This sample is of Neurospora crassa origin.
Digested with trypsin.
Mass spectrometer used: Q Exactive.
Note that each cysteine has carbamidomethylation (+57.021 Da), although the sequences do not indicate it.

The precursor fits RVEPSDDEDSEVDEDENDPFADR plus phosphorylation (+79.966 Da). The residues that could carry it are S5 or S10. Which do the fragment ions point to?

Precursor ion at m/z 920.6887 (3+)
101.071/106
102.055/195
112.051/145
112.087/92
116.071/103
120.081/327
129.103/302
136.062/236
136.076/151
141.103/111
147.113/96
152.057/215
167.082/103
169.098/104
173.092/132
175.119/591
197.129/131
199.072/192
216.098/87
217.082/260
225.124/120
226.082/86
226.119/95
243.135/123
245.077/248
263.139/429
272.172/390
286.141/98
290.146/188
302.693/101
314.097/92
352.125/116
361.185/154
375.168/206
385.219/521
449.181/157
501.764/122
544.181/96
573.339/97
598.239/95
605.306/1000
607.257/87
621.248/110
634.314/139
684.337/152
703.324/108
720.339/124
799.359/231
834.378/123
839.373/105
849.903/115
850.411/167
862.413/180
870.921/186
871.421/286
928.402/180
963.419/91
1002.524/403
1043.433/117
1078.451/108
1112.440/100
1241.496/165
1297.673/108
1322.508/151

The modification sits at S10, so the peptide is RVEPSDDEDS(+79.97)EVDEDENDPFADR. The fragment evidence, b6+ at 684.337, b7+ at 799.359 and b8+ at 928.402, agrees with S10 but not with S5.

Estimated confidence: 0.99
What each peak is:
102.055 → E immonium
112.087 → R-NH3 immonium
120.081 → b2-NH3++
175.119 → y1+
290.146 → y2+
361.185 → y3+
385.219 → b3+
605.306 → y5+
621.248 → b11-H3PO4++
684.337 → b6+
720.339 → y6+
799.359 → b7+
834.378 → y7+
928.402 → b8+
963.419 → y8+
1043.433 → b9+
1078.451 → y9+
1112.440 → b10-H3PO4+
1241.496 → b11-H3PO4+
1322.508 → y11+